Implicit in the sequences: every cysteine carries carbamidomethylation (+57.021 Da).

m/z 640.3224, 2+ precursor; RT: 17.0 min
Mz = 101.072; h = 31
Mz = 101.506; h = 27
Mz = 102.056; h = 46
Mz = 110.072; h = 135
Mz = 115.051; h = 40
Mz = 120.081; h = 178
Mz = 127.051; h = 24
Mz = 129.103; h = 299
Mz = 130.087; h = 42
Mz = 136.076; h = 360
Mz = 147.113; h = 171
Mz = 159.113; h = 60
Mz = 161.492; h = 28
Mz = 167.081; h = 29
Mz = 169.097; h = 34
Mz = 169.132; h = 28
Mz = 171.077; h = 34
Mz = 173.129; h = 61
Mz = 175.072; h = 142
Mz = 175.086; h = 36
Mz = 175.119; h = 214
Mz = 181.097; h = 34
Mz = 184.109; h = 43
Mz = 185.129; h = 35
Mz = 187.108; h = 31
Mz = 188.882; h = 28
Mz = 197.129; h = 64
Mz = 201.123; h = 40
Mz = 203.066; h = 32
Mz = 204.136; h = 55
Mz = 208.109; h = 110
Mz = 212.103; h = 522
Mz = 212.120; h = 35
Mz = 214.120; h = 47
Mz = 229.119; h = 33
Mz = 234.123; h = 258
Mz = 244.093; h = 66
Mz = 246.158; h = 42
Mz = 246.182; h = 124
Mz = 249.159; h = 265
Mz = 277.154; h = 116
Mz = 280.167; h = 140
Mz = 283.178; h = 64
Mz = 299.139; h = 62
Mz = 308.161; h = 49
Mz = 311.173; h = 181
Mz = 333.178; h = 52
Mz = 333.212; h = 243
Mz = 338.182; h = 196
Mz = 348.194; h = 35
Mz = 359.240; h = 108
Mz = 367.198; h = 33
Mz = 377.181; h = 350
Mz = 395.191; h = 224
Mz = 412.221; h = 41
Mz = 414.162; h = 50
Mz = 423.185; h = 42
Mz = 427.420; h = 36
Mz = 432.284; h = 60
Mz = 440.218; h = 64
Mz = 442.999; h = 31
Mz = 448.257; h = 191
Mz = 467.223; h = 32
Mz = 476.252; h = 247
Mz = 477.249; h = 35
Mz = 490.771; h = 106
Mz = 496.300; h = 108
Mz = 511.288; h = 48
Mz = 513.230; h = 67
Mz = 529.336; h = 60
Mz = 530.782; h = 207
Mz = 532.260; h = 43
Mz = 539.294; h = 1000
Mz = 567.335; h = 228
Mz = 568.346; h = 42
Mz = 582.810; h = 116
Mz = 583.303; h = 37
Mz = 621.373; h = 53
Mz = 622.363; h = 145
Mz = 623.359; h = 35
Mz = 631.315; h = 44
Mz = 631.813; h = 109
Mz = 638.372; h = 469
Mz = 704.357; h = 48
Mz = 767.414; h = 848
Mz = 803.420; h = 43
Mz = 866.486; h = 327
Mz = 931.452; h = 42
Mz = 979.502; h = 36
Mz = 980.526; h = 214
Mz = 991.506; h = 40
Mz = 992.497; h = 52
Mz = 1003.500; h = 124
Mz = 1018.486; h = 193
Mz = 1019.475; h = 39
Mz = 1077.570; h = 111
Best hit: DSPNVEAAHLAR
How sure: 99%
Molecular formula: C53H86N18O19 | Monoisotopic mass: 1278.6317 Da | Share of listed intensity explained: 48% | From protein: Zinc finger transcription factor Trps1 (TRPS1, Q9UHF7) | Position in protein: 829-840 | Protein's organism: Homo sapiens | Neutral mass: 1278.630 Da
Explained peaks: 539.294 y10^2; 767.414 y7; 212.103 internal-PN; 638.372 y6; 866.486 y8; 567.335 y5; 980.526 y9; 175.119 y1; 530.782 y10-NH3^2; 311.173 internal-PNV; 175.072 a2; 110.072 imm(H); 582.810 y11^2; 1077.570 y10; 631.813 p-NH3^2; 359.240 y3; 496.300 y4; 490.771 y9^2; 513.230 b5; 414.162 b4; 214.120 internal-NV; 102.056 imm(E); 631.315 p-H2O^2; 184.109 internal-PN-CO; 246.158 y2; 201.123 internal-VE-CO; 185.129 internal-LA; 229.119 internal-VE; 203.066 b2

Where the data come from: In terms of species, the sample is from Homo sapiens. Experimental condition: run type: fraction series; strain: MHCC97H; material: cells; health: hepatocellular carcinoma; method: Q Exactive, data-dependent LC-MS/MS; fraction: fraction 20. Fragmented by HCD.